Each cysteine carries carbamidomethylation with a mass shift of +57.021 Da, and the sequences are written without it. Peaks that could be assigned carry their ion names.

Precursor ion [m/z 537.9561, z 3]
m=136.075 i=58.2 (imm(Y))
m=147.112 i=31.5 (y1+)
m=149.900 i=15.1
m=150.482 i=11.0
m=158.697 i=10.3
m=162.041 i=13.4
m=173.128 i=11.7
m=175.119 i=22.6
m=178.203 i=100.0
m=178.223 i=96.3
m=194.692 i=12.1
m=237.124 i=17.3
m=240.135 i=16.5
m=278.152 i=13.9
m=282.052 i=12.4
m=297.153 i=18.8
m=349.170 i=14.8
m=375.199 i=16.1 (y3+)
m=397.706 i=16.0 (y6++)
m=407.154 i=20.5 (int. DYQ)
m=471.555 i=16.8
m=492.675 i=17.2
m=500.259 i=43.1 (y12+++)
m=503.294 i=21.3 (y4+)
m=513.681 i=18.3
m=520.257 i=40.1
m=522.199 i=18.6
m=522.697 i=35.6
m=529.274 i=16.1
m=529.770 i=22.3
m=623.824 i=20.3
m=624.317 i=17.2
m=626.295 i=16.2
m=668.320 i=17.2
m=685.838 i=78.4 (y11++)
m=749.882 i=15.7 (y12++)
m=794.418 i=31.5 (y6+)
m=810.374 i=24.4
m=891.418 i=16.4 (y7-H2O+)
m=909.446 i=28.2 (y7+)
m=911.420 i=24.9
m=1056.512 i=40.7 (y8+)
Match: LKNSLFDYQKNNK [99%]
PTMs: none | Elemental formula: C72H114N20O22 | Calculated monoisotopic mass: 1610.8417 Da | Precursor mass error: +3.0 ppm | Explained intensity: 38% | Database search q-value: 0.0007 | Residues the ladder does not order: N3-L5, Y8-Q9

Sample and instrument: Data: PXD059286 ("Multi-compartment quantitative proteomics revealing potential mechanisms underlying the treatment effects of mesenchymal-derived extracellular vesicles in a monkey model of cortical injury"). The sample comes from Macaca mulatta. The sample: material: depleted plasma; health: cortical injury of primary motor cortex; time: 14 days after injury (before second infusion). The digestion used trypsin. The fragmentation method was HCD, and the measurements were made on Orbitrap Fusion Lumos.